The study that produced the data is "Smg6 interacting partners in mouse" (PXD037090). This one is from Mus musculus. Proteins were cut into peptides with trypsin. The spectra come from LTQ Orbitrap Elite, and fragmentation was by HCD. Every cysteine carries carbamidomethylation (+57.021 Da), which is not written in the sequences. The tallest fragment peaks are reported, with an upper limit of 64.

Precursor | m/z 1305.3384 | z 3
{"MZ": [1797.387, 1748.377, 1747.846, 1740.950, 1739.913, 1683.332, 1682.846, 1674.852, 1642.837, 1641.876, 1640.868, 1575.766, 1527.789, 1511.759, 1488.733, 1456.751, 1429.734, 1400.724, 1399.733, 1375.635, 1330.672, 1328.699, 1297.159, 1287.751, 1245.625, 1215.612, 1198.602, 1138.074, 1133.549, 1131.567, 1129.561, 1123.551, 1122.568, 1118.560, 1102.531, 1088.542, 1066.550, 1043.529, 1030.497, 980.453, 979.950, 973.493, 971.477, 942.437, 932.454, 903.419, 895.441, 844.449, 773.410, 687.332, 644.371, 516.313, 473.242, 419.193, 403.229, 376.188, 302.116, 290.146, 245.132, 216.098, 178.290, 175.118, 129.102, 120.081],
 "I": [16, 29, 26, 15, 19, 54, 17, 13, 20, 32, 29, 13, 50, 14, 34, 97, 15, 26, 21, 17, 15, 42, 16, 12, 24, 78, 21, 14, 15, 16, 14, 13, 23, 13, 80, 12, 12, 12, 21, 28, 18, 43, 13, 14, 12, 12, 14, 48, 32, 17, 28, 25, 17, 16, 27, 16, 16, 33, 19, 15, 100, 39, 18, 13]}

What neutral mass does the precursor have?
The m/z less the proton mass (1.00728), all multiplied by 3, is 3912.993 Da.

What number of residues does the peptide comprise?
Residues: 37.

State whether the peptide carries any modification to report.
No.

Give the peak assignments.
  175.12 y1
  216.10 internal SQ
  245.13 b2
  290.15 y2
  403.23 y3
  473.24 b4
  516.31 y4
  644.37 y5
  773.41 y6
  844.45 y7
  973.49 y8
  979.95 b19-H2O^2+
  980.45 b19-NH3^2+
  1102.53 y9
  1131.57 b10
  1198.60 y10-NH3
  1215.61 y10
  1328.70 y11
  1375.64 b12
  1399.73 y12
  1400.72 y12 M+1
  1456.75 y13
  1488.73 b13
  1527.79 y14
  1640.87 y15
  1641.88 y15 M+1

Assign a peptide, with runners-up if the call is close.
1. LMVELSKSQDDEIGDGTTGVVVLAGALLEEAEQLLDR | 99%

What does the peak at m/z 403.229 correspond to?
The peak at m/z 403.229 is y3: the last 3 residues (LDR), charge 1+.

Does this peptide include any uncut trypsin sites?
The peptide has 1, after K7.